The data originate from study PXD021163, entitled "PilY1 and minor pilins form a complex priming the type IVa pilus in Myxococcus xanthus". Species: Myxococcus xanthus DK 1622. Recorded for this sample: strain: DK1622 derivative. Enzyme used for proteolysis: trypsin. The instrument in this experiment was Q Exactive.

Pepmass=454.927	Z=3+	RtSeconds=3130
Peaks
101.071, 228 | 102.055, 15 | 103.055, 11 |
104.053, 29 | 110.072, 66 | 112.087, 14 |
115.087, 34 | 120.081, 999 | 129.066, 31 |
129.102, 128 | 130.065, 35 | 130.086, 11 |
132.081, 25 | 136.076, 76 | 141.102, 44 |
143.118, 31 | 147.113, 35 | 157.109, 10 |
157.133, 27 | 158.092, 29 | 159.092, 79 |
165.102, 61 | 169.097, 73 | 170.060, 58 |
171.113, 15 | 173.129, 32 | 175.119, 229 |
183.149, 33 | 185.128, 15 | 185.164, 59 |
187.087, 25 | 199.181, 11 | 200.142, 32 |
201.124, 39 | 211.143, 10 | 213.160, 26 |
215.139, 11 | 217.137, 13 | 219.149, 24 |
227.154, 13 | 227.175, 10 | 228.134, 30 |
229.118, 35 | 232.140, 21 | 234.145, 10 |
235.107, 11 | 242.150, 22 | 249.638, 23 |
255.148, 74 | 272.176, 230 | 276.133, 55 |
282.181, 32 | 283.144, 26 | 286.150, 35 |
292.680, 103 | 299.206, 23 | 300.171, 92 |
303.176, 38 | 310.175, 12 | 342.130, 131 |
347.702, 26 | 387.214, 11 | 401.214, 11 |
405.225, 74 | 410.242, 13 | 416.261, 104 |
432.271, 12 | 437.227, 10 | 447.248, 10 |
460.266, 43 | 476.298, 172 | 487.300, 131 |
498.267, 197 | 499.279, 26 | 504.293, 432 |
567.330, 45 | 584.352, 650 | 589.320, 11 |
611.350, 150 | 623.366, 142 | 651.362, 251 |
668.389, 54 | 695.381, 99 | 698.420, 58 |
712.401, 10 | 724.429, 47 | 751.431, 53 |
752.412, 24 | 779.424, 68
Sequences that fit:
1. RFTVFQPALQR, firm, 99%
Modifications: none; Chemical formula: C63H99N19O15; Calculated monoisotopic mass: 1361.7568 Da; Intensity explained: 63%; Cleavages seen: 8 of 10; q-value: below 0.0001; Source protein: Metal-dependent carboxypeptidase (MXAN_5988, Q1CZQ0); Protein positions: 123-133; Species: Myxococcus xanthus; Residues the ladder does not order: R1-T3
Labelled peaks: 120.08 = Imm-F; 584.35 = y5; 504.29 = b4; 651.36 = b5; 175.12 = y1; 101.07 = Imm-Q; 476.30 = a4; 623.37 = a5; 487.30 = y4; 416.26 = y3; 292.68 = y5^2; 695.38 = y6-17; 405.23 = b3; 169.10 = int(PA); 779.42 = b6; 276.13 = int(FQ); 567.33 = y5-17; 141.10 = int(PA-28); 201.12 = int(TV); 303.18 = y2; 286.15 = y2-17; 282.18 = int(PAL); 173.13 = int(TV-28); 158.09 = y1-17; 157.13 = int(AL-28); 242.15 = int(LQ); 185.13 = int(AL); 112.09 = Imm-R-17; 410.24 = int(QPAL); 387.21 = b3-18; 157.11 = y1-18